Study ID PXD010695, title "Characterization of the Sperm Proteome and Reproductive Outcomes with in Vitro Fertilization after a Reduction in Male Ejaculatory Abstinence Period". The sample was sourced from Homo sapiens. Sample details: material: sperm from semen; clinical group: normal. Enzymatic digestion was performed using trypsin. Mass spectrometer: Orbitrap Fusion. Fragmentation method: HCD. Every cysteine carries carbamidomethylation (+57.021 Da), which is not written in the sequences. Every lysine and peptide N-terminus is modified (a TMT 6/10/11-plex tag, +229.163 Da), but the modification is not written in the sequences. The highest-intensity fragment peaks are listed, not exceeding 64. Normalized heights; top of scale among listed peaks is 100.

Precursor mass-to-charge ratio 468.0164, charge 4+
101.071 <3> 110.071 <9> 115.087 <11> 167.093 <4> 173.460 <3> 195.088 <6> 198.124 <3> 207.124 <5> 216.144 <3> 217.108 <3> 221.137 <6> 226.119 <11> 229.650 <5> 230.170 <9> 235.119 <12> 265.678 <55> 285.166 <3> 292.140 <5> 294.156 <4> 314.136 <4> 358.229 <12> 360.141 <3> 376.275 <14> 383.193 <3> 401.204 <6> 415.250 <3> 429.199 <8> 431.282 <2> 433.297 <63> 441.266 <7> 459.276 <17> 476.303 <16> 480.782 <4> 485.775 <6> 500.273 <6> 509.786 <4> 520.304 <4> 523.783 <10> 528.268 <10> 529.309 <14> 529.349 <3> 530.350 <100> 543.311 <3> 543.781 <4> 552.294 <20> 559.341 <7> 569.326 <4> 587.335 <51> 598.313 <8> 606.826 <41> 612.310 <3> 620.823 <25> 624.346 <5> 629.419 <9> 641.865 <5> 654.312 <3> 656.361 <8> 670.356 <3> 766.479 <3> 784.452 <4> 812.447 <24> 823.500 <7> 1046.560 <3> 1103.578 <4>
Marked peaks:
- 376.28: y1 +K
- 433.30: y2 +G
- 530.35: y3 +P
- 265.68: y3^2
- 629.42: y4 +V
- 766.48: y5 +H
- 823.50: y6 +G
- 480.78: y7^2 +H
- 529.31: y8^2 +P
- 641.87: y10^2 +PQ
- 358.23: b1 +Q
- 459.28: b2 +T
- 587.34: b3 +Q
- 812.45: b5 +PQ
- 1046.56: b7 +PH
- 523.78: b7^2
- 1103.58: b8 +G
- 552.29: b8^2
- 620.82: b9^2 +H
- 670.36: b10^2 +V
- 441.27: b2-H2O
- 569.33: b3-H2O
- 543.78: b8-NH3^2
- 612.31: b9-NH3^2
- 431.28: a2
- 559.34: a3
- 784.45: a5
- 167.09: HG-CO internal
- 195.09: HG internal
- 198.12: QP-CO internal
- 207.12: PH-CO internal
- 226.12: QP internal
- 235.12: PH internal
- 292.14: PHG internal
- 294.16: GHV internal
- 429.20: PHGH internal
- 528.27: PHGHV internal
- 654.31: PQPHGH internal
- 101.07: imm Q
- 110.07: imm H
- 230.17: whole tag
Suggested sequence: QTQPQPHGHVPGK (confidence 0.99)
PTMs: only the fixed ones | Calculated mass: 1868.0423 Da | Error: -3.1 ppm | Explained intensity: 78% | Cleavages seen: 11 of 12 | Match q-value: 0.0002 | Taxon: Homo sapiens | Precursor neutral mass: 1868.036 Da | Stretches of unproven order: P4-Q5